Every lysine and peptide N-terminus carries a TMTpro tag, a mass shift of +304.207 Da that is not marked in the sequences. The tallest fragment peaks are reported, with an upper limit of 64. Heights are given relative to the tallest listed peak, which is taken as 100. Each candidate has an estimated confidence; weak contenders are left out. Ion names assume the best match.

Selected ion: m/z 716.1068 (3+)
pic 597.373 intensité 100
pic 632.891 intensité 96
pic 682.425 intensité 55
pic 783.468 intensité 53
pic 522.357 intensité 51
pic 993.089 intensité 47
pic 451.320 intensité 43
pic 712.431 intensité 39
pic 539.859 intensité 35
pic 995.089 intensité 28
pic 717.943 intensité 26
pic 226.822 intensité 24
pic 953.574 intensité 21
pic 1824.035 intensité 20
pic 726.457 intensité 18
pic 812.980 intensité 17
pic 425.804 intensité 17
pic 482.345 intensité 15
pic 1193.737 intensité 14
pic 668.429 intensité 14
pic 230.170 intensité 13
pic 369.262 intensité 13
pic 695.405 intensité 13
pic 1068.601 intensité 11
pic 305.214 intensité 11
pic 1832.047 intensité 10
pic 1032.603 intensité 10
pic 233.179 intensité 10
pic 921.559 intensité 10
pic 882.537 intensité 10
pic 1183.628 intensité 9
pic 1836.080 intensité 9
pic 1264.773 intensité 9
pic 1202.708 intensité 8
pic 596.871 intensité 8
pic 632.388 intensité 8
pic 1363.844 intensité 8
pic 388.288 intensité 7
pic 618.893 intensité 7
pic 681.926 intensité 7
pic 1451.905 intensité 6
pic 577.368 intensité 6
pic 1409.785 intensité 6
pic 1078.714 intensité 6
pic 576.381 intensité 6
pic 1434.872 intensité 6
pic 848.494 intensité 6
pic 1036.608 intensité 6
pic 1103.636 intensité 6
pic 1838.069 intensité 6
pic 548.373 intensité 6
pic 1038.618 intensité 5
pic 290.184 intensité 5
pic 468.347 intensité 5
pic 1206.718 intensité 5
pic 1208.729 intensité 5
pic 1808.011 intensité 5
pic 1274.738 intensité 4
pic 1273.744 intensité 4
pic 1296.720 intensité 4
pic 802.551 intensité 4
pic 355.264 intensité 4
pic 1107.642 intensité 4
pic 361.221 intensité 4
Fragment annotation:
m/z 451.320: y1 +K
m/z 522.357: y2 +A
m/z 712.431: y3 +W[+3.9949]
m/z 783.468: y4 +A
m/z 882.537: y5 +V
m/z 953.574: y6 +A
m/z 1068.601: y7 +D
m/z 1183.628: y8 +D
m/z 1296.720: y9 +I
m/z 1409.785: y10 +L
m/z 369.262: b1++ +K
m/z 425.804: b2++ +L
m/z 482.345: b3++ +I
m/z 1078.714: b4 +D
m/z 539.859: b4++
m/z 1193.737: b5 +D
m/z 597.373: b5++
m/z 1264.773: b6 +A
m/z 632.891: b6++
m/z 1363.844: b7 +V
m/z 682.425: b7++
m/z 1434.872: b8 +A
m/z 717.943: b8++
m/z 812.980: b9++ +W[+3.9949]
m/z 848.494: b10++ +A
m/z 695.405: y3-NH3
m/z 305.214: cleaved tag
Suggested sequence: KLIDDAVAW[+3.9949]AK (90%)
Mass error: +0.3 ppm
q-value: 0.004
Measured neutral mass: 2145.299 Da

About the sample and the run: Digestion was done with trypsin. For these measurements the instrument was Orbitrap Fusion Lumos.